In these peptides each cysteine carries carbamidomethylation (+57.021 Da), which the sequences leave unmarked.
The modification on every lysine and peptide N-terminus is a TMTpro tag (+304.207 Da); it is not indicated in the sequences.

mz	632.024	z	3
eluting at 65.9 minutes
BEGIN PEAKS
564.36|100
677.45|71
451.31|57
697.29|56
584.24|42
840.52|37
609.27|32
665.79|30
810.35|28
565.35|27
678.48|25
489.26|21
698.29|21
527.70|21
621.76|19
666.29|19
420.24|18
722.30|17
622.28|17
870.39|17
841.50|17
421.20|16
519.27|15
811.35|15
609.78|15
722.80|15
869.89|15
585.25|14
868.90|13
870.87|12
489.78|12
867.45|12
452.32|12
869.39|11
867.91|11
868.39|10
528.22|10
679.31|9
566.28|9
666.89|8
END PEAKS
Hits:
1. DVDPGEHYILK (confidence 0.99)
Chemical formula: C74[13C]14H138N16[15N]4O25 | Measured neutral mass: 1893.050 Da | Order not shown by the fragments: D3-E6
Peaks accounted for: 451.31 y1 | 564.36 y2 | 677.45 y3 | 840.52 y4 | 489.26 y5(2+) | 420.24 b1 | 519.27 b2 | 527.70 b7(2+) | 609.27 b8(2+) | 665.79 b9(2+) | 722.30 b10(2+) | 452.32 y1 M+1 | 565.35 y2 M+1 | 678.48 y3 M+1 | 841.50 y4 M+1

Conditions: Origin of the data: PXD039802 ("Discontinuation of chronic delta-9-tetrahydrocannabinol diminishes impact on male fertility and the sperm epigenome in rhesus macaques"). This sample is of Macaca mulatta origin. Recorded for this sample: run type: fraction series; material: seminal fluid; mixed conditions: pre-THC, moderate THC, heavy THC and post-discontinuation samples plus pooled reference. Proteins were proteolysed with trypsin. Instrument | Orbitrap Fusion. Fragment m/z values are accurate only to about 0.5.